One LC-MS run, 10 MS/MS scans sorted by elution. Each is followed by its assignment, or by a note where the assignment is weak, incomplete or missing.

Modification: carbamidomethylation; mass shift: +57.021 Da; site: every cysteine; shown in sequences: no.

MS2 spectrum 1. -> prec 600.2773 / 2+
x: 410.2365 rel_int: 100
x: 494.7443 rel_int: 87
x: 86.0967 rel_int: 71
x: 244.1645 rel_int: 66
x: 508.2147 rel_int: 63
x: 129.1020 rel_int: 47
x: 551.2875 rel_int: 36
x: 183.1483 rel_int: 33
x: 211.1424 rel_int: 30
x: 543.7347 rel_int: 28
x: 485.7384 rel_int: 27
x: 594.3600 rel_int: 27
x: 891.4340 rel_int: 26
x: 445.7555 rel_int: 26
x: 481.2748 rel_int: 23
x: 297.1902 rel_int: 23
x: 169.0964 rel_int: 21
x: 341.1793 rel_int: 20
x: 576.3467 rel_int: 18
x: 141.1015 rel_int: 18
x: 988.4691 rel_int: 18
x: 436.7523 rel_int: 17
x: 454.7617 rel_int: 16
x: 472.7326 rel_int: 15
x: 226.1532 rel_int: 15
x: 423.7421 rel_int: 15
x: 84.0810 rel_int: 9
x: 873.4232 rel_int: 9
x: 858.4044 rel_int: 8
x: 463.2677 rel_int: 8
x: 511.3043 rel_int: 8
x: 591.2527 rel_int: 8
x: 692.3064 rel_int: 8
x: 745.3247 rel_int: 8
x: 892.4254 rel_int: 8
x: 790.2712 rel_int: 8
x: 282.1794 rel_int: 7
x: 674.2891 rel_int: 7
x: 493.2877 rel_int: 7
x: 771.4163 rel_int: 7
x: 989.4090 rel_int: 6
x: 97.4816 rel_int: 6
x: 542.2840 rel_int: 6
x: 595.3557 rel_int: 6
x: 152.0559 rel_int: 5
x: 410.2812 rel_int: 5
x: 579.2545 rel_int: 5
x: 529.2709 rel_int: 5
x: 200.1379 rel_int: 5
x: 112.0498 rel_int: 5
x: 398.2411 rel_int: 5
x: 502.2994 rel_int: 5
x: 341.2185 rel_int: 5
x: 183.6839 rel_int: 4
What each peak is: {"y2": 244.1645, "y4": 508.2147, "y6": 790.2712, "y8": 989.4090, "y9^2+": 543.7347, "b2": 211.1424, "b3": 282.1794, "b4": 410.2812, "y1-18": 129.1020, "y2-18": 226.1532, "y4-98": 410.2365, "y5-98": 591.2527, "y6-98": 692.3064, "y8-98": 891.4340, "y9-98": 988.4691, "y9-98^2+": 494.7443, "b6-98": 594.3600, "b8-98": 858.4044, "a2": 183.1483, "precursor-98^2+": 551.2875, "int PA-28": 141.1015, "int PA": 169.0964, "int AK": 200.1379, "int PAK": 297.1902, "int PAKT": 398.2411, "int PAKTT[Phospho]": 579.2545, "K-17 immonium": 84.0810, "L/I immonium": 86.0967}
Candidate: IPAKTT[Phospho]PS[Phospho]PK
Probability: 0.95
Molecular formula: C47H84N12O20P2
Calculated monoisotopic mass: 1198.5400 Da
Precursor mass error: +0.0 ppm
Intensity explained: 73%
Backbone bonds with an ion: 6 of 9
Measured neutral mass: 1198.540 Da

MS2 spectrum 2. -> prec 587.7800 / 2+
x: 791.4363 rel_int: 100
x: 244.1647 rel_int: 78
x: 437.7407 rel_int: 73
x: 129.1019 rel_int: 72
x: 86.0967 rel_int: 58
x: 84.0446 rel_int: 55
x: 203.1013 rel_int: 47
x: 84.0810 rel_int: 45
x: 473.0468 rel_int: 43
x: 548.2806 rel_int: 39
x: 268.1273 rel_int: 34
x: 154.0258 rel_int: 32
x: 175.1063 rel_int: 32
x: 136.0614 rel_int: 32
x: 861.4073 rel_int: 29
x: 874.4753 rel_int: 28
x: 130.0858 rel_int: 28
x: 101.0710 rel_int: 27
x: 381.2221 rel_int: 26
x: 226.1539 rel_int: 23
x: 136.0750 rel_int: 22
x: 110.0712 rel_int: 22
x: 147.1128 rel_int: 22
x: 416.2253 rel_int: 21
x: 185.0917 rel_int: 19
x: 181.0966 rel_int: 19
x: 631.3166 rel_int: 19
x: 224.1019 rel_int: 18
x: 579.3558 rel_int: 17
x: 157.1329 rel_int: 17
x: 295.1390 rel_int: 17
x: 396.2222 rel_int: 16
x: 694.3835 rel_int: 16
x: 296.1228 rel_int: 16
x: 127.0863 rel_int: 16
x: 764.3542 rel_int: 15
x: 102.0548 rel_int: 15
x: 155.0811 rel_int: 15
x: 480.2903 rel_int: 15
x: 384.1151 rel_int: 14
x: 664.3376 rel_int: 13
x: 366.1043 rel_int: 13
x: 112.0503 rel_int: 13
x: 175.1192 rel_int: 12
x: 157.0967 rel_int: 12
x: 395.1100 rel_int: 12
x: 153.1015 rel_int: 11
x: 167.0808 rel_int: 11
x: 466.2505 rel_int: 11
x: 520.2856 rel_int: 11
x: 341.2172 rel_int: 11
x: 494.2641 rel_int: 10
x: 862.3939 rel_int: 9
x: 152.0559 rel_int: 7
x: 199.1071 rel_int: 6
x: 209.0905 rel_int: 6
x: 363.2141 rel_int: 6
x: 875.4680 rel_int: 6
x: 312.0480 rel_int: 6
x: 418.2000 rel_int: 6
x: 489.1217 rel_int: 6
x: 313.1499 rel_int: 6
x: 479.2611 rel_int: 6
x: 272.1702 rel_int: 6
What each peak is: {"y1": 147.1128, "y2": 244.1647, "y3": 381.2221, "y4": 480.2903, "y5": 579.3558, "y6": 694.3835, "y7": 791.4363, "y7^2+": 396.2222, "b2": 203.1013, "b3": 384.1151, "y1-18": 129.1019, "y1-17": 130.0858, "y2-18": 226.1539, "y3-18": 363.2141, "y8-98": 874.4753, "y8-98^2+": 437.7407, "b2-18": 185.0917, "b3-18": 366.1043, "a2": 175.1063, "int PDVVH": 548.2806, "K-17 immonium": 84.0810, "H immonium": 110.0712}
Candidate: TTT[Phospho]PDVVHPK
Probability: 0.99
Molecular formula: C48H80N13O19P
Calculated monoisotopic mass: 1173.5431 Da
Precursor mass error: +2.0 ppm
Intensity explained: 51%
Backbone bonds with an ion: 8 of 9
Species: Rattus norvegicus
Measured neutral mass: 1173.545 Da

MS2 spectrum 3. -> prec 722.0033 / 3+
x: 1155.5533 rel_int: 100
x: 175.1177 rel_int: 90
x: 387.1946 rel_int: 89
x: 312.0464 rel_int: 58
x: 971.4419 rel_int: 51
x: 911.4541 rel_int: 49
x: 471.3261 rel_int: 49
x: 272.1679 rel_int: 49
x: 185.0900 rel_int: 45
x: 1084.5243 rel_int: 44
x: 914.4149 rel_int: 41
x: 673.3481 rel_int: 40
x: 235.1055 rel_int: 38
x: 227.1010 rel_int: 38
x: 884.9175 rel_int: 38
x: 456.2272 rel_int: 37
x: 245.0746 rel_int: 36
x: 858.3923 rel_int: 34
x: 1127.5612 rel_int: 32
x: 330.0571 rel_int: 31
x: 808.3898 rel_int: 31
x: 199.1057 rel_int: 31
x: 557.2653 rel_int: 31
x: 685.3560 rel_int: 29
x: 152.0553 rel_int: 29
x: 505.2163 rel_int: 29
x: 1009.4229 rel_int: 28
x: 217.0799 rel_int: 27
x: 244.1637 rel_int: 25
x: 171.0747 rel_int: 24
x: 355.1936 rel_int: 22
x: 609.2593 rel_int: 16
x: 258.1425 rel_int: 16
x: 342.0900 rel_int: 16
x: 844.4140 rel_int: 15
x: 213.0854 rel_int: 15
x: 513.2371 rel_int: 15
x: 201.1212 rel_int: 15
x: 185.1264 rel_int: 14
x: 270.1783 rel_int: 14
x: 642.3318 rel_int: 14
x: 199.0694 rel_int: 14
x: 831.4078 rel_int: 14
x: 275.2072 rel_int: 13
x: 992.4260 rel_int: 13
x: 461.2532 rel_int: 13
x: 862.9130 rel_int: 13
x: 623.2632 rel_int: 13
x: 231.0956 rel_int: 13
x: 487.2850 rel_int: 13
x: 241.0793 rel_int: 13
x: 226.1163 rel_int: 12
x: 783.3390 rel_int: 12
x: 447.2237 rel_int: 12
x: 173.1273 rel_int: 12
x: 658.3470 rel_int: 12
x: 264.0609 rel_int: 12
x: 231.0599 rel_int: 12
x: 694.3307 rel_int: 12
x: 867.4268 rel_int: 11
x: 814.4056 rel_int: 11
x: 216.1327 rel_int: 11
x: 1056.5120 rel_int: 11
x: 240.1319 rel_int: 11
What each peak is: {"y1": 175.1177, "y3": 387.1946, "y6": 783.3390, "y8": 1009.4229, "y8^2+": 505.2163, "b2": 185.0900, "b8": 914.4149, "b9": 971.4419, "b10": 1084.5243, "b11": 1155.5533, "y5-98": 557.2653, "y6-98": 685.3560, "y7-98": 814.4056, "y8-98": 911.4541, "y8-98^2+": 456.2272, "y16-98^2+": 884.9175, "a3": 270.1783, "a11": 1127.5612, "int AI": 185.1264, "int DT-18": 199.0694, "int PE-28": 199.1057, "int PD": 213.0854, "int DT": 217.0799, "int PE": 227.1010, "int TE": 231.0956, "int EK-18": 240.1319, "int EK": 258.1425, "int PEK": 355.1936}
Candidate: [Acetyl]-AAIDTERDGLAPEKTS[Phospho]PDR
Probability: 0.95
Molecular formula: C86H143N26O37P
Calculated monoisotopic mass: 2162.9845 Da
Precursor mass error: +1.6 ppm
Intensity explained: 56%
Backbone bonds with an ion: 8 of 18
Species: Rattus norvegicus
Measured neutral mass: 2162.988 Da

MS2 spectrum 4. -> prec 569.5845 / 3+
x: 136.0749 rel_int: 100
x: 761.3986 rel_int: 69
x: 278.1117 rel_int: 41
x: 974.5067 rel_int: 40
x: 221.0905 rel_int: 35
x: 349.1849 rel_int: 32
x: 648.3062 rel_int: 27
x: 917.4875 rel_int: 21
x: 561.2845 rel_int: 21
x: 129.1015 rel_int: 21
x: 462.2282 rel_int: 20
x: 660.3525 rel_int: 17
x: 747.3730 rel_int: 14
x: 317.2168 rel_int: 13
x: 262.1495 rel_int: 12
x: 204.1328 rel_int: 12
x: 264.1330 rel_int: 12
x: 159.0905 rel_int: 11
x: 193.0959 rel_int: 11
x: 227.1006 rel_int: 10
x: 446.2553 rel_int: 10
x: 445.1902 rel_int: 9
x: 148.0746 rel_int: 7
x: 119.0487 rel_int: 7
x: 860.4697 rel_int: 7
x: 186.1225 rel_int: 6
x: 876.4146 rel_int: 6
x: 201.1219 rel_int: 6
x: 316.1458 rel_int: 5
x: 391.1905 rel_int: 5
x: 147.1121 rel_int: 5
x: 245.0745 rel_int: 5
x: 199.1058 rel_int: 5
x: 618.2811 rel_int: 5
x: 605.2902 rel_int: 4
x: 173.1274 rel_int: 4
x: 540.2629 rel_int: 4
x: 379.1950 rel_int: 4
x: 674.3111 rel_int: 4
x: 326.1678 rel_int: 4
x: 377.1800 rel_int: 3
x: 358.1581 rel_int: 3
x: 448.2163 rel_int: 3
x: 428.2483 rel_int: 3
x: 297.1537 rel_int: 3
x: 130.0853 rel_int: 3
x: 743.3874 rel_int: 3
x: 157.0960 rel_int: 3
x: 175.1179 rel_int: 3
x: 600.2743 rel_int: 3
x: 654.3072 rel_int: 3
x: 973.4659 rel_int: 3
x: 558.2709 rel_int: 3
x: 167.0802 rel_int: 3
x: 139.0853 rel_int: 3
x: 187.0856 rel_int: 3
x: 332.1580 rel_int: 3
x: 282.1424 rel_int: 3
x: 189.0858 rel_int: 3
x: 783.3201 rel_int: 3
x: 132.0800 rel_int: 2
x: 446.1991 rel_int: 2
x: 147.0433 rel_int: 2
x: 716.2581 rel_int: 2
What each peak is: {"y1": 175.1179, "y2": 262.1495, "y3": 391.1905, "y4": 462.2282, "y5": 648.3062, "y6": 747.3730, "y7": 876.4146, "y8": 973.4659, "b2": 189.0858, "y5-17^2+": 316.1458, "b7-18": 716.2581, "W immonium": 159.0905}
Candidate: STS[Phospho]PPPSPEVWAESR
Probability: 0.75
Other contenders: STSPPPS[Phospho]PEVWAESR (0.20)
The peaks do not settle the modification site.
Measured neutral mass: 1705.732 Da

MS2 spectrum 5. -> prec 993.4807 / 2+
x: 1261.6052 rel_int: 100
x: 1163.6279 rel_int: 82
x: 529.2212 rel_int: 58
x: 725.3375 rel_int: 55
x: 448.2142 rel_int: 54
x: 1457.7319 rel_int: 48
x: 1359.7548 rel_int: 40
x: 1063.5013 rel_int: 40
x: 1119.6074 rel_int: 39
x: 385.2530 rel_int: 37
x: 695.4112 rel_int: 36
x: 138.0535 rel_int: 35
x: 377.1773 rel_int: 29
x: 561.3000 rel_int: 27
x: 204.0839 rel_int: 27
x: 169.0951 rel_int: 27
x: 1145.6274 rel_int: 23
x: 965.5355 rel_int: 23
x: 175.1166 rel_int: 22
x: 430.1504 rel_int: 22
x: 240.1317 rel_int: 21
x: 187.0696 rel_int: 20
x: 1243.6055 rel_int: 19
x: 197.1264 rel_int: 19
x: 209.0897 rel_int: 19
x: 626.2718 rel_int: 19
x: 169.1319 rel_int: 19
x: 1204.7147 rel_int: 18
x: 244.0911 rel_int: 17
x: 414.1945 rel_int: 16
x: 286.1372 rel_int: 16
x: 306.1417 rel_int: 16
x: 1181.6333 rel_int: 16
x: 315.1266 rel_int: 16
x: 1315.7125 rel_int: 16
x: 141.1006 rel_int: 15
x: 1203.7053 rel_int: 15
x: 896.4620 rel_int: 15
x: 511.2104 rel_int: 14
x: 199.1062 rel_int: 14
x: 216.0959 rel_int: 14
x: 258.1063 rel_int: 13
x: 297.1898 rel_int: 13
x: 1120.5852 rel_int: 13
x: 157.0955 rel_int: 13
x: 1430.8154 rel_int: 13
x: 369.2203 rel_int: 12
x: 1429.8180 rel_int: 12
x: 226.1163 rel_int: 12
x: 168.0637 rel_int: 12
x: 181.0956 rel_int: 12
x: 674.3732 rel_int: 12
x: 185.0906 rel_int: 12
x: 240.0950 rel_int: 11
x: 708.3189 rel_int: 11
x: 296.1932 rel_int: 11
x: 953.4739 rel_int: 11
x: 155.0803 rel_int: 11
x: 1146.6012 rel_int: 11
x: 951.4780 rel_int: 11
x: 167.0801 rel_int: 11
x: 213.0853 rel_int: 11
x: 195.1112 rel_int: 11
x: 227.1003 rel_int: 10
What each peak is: {"y1": 175.1166, "y3": 385.2530, "y9": 1063.5013, "y11": 1261.6052, "y13": 1457.7319, "b2": 157.0955, "b3": 286.1372, "b4": 414.1945, "b5": 529.2212, "b6": 626.2718, "b7": 725.3375, "y9-98": 965.5355, "y11-98": 1163.6279, "y11-18": 1243.6055, "y13-98": 1359.7548, "b5-18": 511.2104, "b7-17": 708.3189, "int PA-28": 141.1006, "int PA": 169.0951, "int PV-28": 169.1319, "int PT-18": 181.0956, "int DP-28": 185.0906, "int GE": 187.0696, "int PV": 197.1264, "int PT": 199.1062, "int DP": 213.0853, "int QD-28": 216.0959, "int EQ-18": 240.0950, "int QD": 244.0911, "int EQ": 258.1063, "int GEQ": 315.1266, "int GEQD": 430.1504}
Candidate: VGEQDPVPTPAELTS[Phospho]PIR
Probability: 0.90
Other contenders: VGEQDPVPTPAELT[Phospho]SPIR (0.10)
The peaks do not settle the modification site.
Molecular formula: C83H137N22O32P
Calculated monoisotopic mass: 1984.9507 Da
Precursor mass error: -1.9 ppm
Intensity explained: 59%
Backbone bonds with an ion: 9 of 17
Measured neutral mass: 1984.947 Da

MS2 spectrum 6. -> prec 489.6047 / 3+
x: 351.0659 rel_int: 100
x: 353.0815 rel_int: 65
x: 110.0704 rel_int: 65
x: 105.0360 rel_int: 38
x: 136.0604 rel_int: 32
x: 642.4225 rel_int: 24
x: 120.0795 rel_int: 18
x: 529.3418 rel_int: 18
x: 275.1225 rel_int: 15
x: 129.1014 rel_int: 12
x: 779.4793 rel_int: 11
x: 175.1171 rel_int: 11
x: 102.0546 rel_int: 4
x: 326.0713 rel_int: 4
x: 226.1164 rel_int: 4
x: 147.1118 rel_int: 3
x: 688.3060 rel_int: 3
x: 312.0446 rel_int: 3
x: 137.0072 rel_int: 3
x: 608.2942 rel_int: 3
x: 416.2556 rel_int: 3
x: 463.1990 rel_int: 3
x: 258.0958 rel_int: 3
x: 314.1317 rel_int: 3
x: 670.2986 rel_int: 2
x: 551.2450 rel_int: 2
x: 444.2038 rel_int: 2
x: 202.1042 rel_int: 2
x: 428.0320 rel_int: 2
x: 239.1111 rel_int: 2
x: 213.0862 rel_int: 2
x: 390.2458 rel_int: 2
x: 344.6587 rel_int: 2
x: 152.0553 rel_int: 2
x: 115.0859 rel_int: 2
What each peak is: {"y1": 175.1171, "y3": 416.2556, "y4": 529.3418, "y5": 642.4225, "y6": 779.4793, "y6^2+": 390.2458, "b2": 275.1225, "b4": 463.1990, "b6": 688.3060, "b6^2+": 344.6587, "b6-18": 670.2986, "H immonium": 110.0704}
Candidate: HHTSPQHLLQIR
Probability: 0.99
Molecular formula: C64H103N23O17
Calculated monoisotopic mass: 1465.7902 Da
Precursor mass error: +1.4 ppm
Intensity explained: 34%
Backbone bonds with an ion: 7 of 11
Measured neutral mass: 1465.792 Da

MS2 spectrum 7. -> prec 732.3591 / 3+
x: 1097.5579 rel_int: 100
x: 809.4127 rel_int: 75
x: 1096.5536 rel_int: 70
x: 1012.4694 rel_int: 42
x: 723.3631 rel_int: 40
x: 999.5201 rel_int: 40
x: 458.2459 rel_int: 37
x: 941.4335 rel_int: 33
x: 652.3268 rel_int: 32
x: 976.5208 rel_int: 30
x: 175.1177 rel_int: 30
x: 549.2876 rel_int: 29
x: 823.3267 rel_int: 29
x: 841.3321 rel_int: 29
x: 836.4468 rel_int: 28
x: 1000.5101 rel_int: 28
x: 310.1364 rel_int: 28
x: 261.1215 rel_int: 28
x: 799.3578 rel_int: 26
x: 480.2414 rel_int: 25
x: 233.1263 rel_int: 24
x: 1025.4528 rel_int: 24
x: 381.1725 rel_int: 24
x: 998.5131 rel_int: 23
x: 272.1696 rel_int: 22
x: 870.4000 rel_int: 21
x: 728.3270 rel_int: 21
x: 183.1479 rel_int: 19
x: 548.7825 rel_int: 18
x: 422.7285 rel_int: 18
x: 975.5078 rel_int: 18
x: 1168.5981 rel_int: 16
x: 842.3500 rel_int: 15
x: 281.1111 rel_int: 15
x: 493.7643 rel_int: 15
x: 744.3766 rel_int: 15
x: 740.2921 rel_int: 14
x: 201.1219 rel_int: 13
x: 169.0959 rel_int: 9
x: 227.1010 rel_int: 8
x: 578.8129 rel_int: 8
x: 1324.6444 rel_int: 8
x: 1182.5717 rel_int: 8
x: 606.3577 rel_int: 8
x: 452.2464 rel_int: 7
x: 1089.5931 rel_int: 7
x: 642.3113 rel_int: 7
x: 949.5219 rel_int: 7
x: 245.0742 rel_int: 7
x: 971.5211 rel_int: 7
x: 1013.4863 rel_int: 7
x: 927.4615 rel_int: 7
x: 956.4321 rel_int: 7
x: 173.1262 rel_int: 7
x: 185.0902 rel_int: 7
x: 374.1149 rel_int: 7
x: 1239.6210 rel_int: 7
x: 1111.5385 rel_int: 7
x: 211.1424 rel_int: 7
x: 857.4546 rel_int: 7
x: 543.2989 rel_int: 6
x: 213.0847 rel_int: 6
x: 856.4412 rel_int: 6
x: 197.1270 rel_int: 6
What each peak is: {"y1": 175.1177, "y6": 728.3270, "y7": 799.3578, "y8": 870.4000, "y9": 941.4335, "y10": 1012.4694, "y11": 1111.5385, "y12": 1182.5717, "y14": 1324.6444, "y17^2+": 809.4127, "y21-18^2+": 998.5131, "b3-98": 310.1364, "b4-98": 381.1725, "b5-98": 480.2414}
Candidate: T[Phospho]PEAVPPVAAAVAAAAAEESHR
Probability: 0.90
Molecular formula: C91H148N27O34P
Calculated monoisotopic mass: 2194.0420 Da
Precursor mass error: +6.1 ppm
Intensity explained: 28%
Backbone bonds with an ion: 10 of 21
Measured neutral mass: 2194.055 Da

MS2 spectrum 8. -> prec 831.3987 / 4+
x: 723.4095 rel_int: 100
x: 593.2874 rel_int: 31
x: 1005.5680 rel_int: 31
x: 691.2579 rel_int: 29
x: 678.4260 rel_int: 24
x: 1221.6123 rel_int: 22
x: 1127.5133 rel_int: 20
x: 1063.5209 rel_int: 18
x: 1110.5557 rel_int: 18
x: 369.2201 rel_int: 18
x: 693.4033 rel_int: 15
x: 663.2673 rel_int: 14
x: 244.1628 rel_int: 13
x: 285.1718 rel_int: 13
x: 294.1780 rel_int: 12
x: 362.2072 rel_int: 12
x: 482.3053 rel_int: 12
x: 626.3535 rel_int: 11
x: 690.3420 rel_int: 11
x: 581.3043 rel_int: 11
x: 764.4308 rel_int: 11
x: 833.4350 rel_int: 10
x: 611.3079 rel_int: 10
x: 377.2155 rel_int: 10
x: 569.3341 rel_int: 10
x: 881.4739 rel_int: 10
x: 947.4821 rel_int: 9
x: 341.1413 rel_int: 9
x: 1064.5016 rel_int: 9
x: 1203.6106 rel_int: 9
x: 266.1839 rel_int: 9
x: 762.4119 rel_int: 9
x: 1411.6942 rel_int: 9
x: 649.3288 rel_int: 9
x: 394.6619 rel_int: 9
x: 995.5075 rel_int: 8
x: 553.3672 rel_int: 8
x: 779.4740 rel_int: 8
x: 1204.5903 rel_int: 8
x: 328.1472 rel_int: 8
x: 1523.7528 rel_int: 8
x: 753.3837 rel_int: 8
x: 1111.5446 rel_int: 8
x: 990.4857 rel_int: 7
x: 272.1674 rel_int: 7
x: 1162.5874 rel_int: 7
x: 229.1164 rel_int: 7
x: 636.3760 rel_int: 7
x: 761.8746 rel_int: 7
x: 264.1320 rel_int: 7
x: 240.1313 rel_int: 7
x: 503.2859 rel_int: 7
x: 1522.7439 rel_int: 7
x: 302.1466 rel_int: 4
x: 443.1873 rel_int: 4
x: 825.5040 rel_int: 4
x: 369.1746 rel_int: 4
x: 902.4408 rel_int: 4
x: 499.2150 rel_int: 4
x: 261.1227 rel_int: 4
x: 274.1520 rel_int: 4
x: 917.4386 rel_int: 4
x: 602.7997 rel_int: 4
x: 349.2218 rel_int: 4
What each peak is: {"y5": 569.3341, "y5^2+": 285.1718, "y6": 626.3535, "y7": 723.4095, "y7^2+": 362.2072, "y9": 881.4739, "y10": 995.5075, "y12": 1221.6123, "y12^2+": 611.3079, "y15": 1522.7439, "y15^2+": 761.8746, "b6": 691.2579, "y12-18": 1203.6106, "y12-17": 1204.5903, "y12-17^2+": 602.7997, "b6-98": 593.2874, "b7-98": 690.3420, "a6": 663.2673, "int PY": 261.1227, "int PPV": 294.1780, "int PGF": 302.1466, "int PEN": 341.1413, "int PPPPPY": 649.3288, "y15 isotope": 1523.7528}
Candidate: SET[Phospho]PPVPPPPPYLANYPGFPENGTPGPPISR
Probability: 0.55
Other contenders: S[Phospho]ETPPVPPPPPYLANYPGFPENGTPGPPISR (0.35)
The peaks do not settle the modification site.
Measured neutral mass: 3321.566 Da

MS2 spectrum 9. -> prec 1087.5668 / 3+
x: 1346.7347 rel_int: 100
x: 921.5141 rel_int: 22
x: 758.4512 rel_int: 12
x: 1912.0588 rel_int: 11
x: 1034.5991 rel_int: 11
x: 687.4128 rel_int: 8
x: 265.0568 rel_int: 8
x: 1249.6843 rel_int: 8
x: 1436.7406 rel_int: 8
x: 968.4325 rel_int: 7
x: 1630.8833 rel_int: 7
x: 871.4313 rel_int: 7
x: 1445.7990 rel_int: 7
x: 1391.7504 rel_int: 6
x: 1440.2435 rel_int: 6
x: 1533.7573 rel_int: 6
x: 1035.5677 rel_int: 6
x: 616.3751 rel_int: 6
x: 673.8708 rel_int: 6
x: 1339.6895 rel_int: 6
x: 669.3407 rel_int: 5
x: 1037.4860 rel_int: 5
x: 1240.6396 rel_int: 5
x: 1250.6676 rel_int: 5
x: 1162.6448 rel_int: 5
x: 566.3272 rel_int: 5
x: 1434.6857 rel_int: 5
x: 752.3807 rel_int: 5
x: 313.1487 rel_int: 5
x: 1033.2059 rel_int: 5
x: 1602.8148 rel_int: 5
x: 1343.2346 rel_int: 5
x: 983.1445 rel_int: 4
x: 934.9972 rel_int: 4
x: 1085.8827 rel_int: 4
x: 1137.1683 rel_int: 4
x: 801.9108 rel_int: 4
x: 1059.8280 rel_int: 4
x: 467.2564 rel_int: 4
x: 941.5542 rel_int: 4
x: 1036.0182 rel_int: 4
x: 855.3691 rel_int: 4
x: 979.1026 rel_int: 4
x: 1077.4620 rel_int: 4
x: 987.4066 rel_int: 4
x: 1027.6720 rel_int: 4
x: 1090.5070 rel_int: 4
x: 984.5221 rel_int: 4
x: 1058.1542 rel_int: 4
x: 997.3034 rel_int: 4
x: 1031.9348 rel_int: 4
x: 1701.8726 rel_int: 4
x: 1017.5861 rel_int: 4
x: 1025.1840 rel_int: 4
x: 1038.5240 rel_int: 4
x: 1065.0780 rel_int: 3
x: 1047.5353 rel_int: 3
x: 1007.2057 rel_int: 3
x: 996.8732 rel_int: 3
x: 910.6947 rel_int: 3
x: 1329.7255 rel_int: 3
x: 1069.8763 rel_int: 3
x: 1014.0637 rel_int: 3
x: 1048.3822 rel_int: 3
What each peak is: {"y5": 616.3751, "y6": 687.4128, "y7": 758.4512, "y8": 921.5141, "y9": 1034.5991, "y10": 1162.6448, "y11": 1249.6843, "y12": 1346.7347, "y12^2+": 673.8708, "y13": 1445.7990, "y15": 1630.8833, "y18": 1912.0588, "y25^2+": 1343.2346, "y26^2+": 1391.7504, "y12-17": 1329.7255, "int PS[Phospho]": 265.0568, "int PSQ": 313.1487, "int PLAGQ": 467.2564, "int PLAGQV": 566.3272}
Candidate: TLPS[Phospho]PPPEEAHLPLAGQVPSQLYAASLLQR
Probability: 0.80
Other contenders: T[Phospho]LPSPPPEEAHLPLAGQVPSQLYAASLLQR (0.10)
The peaks do not settle the modification site.
Species: Rattus norvegicus
Measured neutral mass: 3259.679 Da

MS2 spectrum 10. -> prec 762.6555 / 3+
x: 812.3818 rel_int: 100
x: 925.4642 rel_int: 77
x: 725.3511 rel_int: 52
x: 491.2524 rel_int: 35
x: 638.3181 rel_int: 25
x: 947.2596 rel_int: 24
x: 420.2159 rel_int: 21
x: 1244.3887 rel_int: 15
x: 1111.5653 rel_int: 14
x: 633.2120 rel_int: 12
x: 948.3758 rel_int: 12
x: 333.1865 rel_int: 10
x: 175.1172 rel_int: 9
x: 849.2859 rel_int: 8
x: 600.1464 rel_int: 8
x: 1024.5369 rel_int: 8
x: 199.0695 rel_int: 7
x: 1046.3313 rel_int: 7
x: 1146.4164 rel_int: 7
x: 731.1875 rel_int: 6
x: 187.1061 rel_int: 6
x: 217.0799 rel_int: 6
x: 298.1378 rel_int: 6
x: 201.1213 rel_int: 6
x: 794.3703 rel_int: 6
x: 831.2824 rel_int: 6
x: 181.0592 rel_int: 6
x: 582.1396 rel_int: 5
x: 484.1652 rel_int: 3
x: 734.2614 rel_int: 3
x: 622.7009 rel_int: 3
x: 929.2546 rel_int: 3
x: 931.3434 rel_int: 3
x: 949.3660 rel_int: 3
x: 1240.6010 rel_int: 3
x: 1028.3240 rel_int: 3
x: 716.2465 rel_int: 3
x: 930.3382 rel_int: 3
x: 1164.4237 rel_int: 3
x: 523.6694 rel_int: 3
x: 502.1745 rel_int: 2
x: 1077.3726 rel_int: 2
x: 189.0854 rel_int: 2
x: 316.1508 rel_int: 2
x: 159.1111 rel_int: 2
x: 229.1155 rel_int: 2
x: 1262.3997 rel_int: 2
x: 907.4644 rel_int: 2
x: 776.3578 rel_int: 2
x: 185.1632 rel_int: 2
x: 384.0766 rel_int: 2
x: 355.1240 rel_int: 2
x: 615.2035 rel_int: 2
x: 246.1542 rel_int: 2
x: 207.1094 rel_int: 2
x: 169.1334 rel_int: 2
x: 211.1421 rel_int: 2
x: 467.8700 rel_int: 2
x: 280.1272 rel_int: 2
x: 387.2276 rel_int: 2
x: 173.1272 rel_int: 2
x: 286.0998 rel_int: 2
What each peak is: {"y1": 175.1172, "y2": 246.1542, "y3": 333.1865, "y4": 420.2159, "y5": 491.2524, "y6": 638.3181, "y7": 725.3511, "y8": 812.3818, "y9": 925.4642, "y10": 1024.5369, "y11": 1111.5653, "y12": 1240.6010, "b2": 217.0799, "b3": 384.0766, "b5": 600.1464, "b6": 731.1875, "b8": 947.2596, "b9": 1046.3313, "b11": 1262.3997, "y8-18": 794.3703, "b2-18": 199.0695, "b3-98": 286.0998, "b5-98": 502.1745, "b5-18": 582.1396, "b6-98": 633.2120, "b7-98": 734.2614, "b8-98": 849.2859, "b8-18": 929.2546, "b9-18": 1028.3240, "b11-98": 1164.4237, "b11-18": 1244.3887, "a2": 189.0854, "int SV-28": 159.1111, "int IS-28": 173.1272, "int SV": 187.1061, "int IS": 201.1213, "int VE": 229.1155}
Candidate: TDS[Phospho]SEMTDVESVISSFASSAR
Probability: 0.90
Molecular formula: C89H145N24O42PS
Calculated monoisotopic mass: 2284.9407 Da
Precursor mass error: +1.8 ppm
Intensity explained: 86%
Backbone bonds with an ion: 17 of 20
Species: Rattus norvegicus
Measured neutral mass: 2284.945 Da

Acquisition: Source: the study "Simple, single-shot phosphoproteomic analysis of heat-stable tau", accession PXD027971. Organisms in this study: Macaca mulatta and Rattus norvegicus. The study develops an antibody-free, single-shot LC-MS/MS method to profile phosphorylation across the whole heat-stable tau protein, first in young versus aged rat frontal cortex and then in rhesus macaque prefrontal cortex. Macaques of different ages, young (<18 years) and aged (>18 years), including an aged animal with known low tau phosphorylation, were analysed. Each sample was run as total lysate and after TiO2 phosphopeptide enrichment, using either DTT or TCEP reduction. Enzyme: trypsin. The instrument in this experiment was Q Exactive.